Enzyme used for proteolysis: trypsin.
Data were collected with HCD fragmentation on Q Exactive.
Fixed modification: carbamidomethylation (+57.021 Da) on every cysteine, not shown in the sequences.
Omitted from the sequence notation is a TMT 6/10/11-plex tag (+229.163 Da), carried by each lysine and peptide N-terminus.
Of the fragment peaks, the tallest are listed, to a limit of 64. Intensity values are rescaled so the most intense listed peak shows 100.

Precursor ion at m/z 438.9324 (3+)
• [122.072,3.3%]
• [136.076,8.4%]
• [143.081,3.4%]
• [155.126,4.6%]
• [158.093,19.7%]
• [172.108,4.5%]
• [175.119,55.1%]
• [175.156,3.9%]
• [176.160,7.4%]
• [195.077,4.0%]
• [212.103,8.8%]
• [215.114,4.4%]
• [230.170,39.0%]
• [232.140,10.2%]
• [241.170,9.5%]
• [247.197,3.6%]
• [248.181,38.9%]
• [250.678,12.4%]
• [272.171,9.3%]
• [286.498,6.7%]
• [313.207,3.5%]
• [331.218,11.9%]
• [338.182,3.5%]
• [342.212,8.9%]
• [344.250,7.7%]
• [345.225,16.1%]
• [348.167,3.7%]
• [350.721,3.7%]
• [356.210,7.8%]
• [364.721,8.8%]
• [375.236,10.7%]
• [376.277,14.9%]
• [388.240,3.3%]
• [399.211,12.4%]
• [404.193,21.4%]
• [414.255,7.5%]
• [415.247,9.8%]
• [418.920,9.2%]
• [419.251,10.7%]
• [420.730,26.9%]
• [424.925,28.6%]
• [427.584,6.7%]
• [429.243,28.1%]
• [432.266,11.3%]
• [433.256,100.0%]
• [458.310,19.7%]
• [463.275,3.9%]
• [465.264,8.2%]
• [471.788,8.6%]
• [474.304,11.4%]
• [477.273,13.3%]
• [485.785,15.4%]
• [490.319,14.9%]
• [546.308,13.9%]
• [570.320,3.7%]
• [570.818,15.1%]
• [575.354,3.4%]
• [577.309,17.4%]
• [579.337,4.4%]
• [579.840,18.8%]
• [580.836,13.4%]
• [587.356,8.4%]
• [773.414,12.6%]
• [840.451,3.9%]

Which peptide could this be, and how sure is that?
  RRGEELIGR 99%

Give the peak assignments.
[(158.093, "y1-NH3"), (175.119, "y1"), (215.114, "y2-NH3"), (230.170, "whole tag"), (232.140, "y2"), (345.225, "y3"), (356.210, "b4-NH3^2"), (364.721, "b4^2"), (420.730, "b5-NH3^2"), (429.243, "b5^2"), (433.256, "precursor-NH3^3"), (458.310, "y4"), (465.264, "y8^2"), (477.273, "b6-NH3^2"), (485.785, "b6^2"), (570.320, "y5-NH3"), (587.356, "y5"), (773.414, "y7"), (840.451, "b5-NH3")]

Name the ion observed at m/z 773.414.
m/z 773.414 is due to y7, that is, the last 7 residues (GEELIGR), charge 1+.

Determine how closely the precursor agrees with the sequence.
Error +1.7 ppm vs. calculated m/z 438.9316.